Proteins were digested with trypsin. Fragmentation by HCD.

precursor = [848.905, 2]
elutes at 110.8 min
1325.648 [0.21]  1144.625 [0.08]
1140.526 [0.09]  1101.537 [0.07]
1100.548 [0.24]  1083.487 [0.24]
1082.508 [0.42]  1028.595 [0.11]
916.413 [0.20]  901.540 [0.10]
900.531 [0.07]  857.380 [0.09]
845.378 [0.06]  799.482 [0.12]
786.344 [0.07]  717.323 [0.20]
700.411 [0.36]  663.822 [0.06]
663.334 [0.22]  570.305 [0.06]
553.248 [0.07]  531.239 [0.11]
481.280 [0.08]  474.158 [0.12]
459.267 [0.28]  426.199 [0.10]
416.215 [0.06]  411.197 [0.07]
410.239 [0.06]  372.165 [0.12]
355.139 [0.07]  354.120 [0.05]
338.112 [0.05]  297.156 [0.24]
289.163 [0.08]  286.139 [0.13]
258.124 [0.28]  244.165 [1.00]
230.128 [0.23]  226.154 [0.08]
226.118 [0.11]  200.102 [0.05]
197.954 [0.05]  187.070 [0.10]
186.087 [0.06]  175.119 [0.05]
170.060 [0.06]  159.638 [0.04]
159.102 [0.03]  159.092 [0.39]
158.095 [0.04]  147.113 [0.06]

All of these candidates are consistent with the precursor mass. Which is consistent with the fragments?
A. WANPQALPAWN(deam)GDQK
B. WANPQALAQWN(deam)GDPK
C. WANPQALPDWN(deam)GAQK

B = WANPQALAQWN(deam)GDPK.

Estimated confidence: 0.99
Peak annotations: 147.113 (y1) | 244.165 (y2) | 416.215 (y4) | 531.239 (y5) | 717.323 (y6) | 845.378 (y7) | 916.413 (y8) | 1100.548 (y10) | 1325.648 (y12) | 663.334 (y12^2+) | 258.124 (b2) | 372.165 (b3) | 226.154 (y2-18) | 355.139 (b3-17) | 230.128 (a2) | 186.087 (internal AN) | 200.102 (internal QA) | 226.118 (internal PQ) | 297.156 (internal PQA) | 410.239 (internal PQAL) | 411.197 (internal ANPQ) | 474.158 (internal WN(deam)GD) | 481.280 (internal PQALA) | 159.092 (imm. W)